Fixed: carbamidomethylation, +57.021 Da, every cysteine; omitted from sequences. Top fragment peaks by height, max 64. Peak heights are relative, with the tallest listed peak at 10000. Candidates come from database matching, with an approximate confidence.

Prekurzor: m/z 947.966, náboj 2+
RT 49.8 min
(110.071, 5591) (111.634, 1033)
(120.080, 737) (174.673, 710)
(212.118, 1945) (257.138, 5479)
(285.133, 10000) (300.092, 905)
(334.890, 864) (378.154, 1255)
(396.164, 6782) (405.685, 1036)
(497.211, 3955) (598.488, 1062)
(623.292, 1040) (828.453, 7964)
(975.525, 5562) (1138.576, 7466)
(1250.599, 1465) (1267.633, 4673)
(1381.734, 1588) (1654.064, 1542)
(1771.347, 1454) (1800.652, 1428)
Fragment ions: 828.453 [y8], 975.525 [y9], 1138.576 [y10], 1267.633 [y11], 285.133 [b2], 1250.599 [y11-NH3], 396.164 [b3-H2O], 497.211 [b4-H2O], 257.138 [a2], 110.071 [immonium H], 120.080 [immonium F]
Leading candidate: HFETLEYFPSELGGLR
Chance of being right: 90%
Lower-ranked matches: none close
Mods: none
Elemental formula: C88H127N21O26
Matched intensity: 79%
Bonds covered: 5 of 15
Protein match: Peptide chain release factor 1-like, mitochondrial (MTRF1L, Q9UGC7)
Location: 163-178
Taxon: Homo sapiens
Observed mass: 1893.917 Da
Residues whose order the peaks leave open: H1-F2, E3-L5, P9-R16

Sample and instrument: Taxon: Homo sapiens. For these spectra the fragmentation method was HCD.